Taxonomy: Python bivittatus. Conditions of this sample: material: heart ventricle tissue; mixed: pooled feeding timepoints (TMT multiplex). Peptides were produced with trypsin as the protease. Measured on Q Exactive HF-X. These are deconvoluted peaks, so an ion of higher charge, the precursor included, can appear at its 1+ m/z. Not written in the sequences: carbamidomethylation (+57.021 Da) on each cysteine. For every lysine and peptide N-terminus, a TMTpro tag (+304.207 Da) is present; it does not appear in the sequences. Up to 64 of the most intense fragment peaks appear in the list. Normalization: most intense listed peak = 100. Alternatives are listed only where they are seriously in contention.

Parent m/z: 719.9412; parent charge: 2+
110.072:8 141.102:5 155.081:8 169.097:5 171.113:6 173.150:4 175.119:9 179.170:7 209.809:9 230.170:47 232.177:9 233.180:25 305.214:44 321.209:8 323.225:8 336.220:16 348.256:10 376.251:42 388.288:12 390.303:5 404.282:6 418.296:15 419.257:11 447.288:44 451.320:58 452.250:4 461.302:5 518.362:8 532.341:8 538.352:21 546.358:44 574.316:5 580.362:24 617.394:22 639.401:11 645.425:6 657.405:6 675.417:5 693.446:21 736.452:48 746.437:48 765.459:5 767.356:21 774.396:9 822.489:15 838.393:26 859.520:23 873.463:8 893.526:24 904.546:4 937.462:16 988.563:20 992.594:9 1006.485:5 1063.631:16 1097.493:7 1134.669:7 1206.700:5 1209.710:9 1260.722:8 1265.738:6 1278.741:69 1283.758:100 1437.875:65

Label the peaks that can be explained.
intact tag at 305.214 | a1 at 348.256 | b1 at 376.251 | b2 at 447.288 | y1 at 451.320 | a3 at 518.362 | b3 at 546.358 | y2 at 580.362 | b4 at 617.394 | y3 at 693.446 | b5 at 746.437 | y4 at 822.489 | b6 at 859.520 | y5 at 893.526 | b7 at 988.563 | y6 at 992.594 | y7 at 1063.631

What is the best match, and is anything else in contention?
AAVAEIEK
Confidence in the match: almost certain

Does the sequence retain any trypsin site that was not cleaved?
The peptide contains none.

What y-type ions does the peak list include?
y1, y2, y3, y4, y5, y6 and y7.

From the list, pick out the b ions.
b1, b2, b3, b4, b5, b6 and b7.

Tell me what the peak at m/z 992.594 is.
Identity of m/z 992.594: y6 - the last 6 residues (VAEIEK), charge 1+.